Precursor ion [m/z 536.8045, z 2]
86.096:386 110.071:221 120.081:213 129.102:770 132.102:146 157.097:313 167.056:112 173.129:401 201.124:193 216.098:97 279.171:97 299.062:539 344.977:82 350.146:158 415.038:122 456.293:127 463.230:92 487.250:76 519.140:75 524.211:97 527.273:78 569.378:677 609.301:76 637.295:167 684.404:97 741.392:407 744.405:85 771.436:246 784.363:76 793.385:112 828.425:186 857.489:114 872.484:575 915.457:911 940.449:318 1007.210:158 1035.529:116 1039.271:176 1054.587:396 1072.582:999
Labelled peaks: 86.096 is L/I immonium, 132.102 is y1, 173.129 is a2, 201.124 is b2, 569.378 is y5, 684.404 is y6, 771.436 is y7, 872.484 is y8
Possible peptides:
#1 SLTSDPLARL: 99%
Modifications: none | Molecular formula: C46H81N13O16 | Share of listed intensity explained: 26% | Backbone bonds with an ion: 5 of 9 | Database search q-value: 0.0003 | From protein: Arginine-glutamic acid dipeptide repeats protein (RERE, Q9P2R6) | Position in protein: 1408-1417 | Organism: Homo sapiens

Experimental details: The biological source of the sample is Homo sapiens. Sample details: run type: fraction series; strain: SK-N-MC expressing HLA-A*02:01; material: cells; health: Ewing sarcoma; treatment: untreated; extract: HLA class I peptides (bb7.2 immunoprecipitation); fraction: 5. Measurement was carried out with no protease digestion. The spectra were recorded on Orbitrap Fusion.